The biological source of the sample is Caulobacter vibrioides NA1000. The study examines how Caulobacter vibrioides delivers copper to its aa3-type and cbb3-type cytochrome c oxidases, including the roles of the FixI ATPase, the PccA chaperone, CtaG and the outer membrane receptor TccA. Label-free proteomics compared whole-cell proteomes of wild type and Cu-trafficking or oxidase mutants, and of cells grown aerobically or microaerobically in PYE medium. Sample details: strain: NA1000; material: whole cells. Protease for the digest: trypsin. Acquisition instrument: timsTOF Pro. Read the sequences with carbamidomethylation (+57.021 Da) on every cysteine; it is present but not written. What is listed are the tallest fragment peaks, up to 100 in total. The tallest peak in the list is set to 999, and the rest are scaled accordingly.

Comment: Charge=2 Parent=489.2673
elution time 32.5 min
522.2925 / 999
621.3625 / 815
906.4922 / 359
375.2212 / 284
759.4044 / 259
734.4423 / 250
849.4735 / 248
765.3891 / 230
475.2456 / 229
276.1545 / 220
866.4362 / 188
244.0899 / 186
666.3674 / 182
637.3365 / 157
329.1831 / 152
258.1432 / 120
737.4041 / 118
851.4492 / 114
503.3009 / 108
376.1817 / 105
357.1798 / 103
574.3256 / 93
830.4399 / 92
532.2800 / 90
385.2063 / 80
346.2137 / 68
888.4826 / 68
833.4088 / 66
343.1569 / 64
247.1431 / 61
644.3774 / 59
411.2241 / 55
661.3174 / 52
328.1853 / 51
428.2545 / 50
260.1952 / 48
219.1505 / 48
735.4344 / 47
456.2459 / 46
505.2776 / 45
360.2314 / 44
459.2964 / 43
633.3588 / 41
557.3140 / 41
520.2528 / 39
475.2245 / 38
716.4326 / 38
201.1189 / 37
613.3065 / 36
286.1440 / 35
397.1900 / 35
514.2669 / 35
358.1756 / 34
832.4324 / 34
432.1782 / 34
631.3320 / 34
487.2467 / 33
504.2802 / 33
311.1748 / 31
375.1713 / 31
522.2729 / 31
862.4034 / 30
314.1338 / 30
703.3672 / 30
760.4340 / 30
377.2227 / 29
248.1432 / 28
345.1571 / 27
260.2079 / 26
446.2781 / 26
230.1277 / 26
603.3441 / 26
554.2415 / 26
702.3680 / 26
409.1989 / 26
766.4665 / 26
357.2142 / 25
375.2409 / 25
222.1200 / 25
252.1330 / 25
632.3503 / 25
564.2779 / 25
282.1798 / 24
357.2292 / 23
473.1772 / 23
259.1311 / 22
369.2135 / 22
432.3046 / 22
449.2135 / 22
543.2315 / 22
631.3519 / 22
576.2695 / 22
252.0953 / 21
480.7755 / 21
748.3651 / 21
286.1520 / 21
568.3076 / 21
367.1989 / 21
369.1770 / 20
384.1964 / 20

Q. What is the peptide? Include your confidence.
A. AGDLVFVEK
Est. probability: 0.99

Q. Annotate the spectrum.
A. y4+ (522.29) | y5+ (621.36) | y8+ (906.49) | y3+ (375.22) | y6+ (734.44) | y7+ (849.47) | y2+ (276.15) | b3+ (244.09) | a4+ (329.18) | y2-H2O+ (258.14) | b4+ (357.18) | int. GDLV (385.21) | int. VFV (346.21) | y8-H2O+ (888.48) | int. VF (247.14) | int. DLV (328.19) | int. VF-CO (219.15) | b5+ (456.25) | int. LVFV (459.30) | y6-H2O+ (716.43) | y7-NH3+ (832.43) | y4-H2O+ (504.28) | y5-H2O+ (603.34) | y3-H2O+ (357.21) | y2-NH3+ (259.13)